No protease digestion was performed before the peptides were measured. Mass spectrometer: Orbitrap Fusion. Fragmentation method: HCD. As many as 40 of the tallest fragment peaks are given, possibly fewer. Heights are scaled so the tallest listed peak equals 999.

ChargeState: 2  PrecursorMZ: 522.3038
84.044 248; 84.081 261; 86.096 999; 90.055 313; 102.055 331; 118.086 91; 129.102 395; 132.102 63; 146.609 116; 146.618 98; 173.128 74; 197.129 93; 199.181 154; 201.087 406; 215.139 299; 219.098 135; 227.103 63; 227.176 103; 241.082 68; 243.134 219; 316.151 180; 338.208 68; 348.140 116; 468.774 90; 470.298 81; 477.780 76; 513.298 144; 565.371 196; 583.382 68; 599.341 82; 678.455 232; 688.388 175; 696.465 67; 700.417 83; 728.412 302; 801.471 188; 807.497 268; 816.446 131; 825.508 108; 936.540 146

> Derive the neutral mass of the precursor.
Evaluating 2 × (m/z − 1.00728) gives 1042.593 Da.

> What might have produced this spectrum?
ELIKVLEEA (confidence 99%)

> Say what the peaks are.
84.04 [E-H2O immonium], 84.08 [K-NH3 immonium], 86.10 [L/I immonium], 90.06 [y1], 102.06 [a1], 199.18 [int. LI-CO], 201.09 [y2-H2O], 215.14 [a2], 219.10 [y2], 227.18 [int. LI], 243.13 [b2], 338.21 [b3-H2O], 348.14 [y3], 468.77 [b8-H2O²⁺], 470.30 [int. KVLE], 477.78 [b8²⁺], 513.30 [p-H2O²⁺], 565.37 [b5-H2O], 583.38 [b5], 678.46 [b6-H2O], 688.39 [y6], 696.47 [b6], 801.47 [y7], 807.50 [b7-H2O], 825.51 [b7], 936.54 [b8-H2O]

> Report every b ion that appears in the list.
b2, b5, b6, b7 and b8.

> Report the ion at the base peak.
m/z 86.096 is due to L/I immonium, that is, the immonium ion of leucine or isoleucine.

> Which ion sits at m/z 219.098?
Peak m/z 219.098 -> y2: the last 2 residues (EA), charge 1+.

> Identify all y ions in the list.
y1, y2, y3, y6 and y7.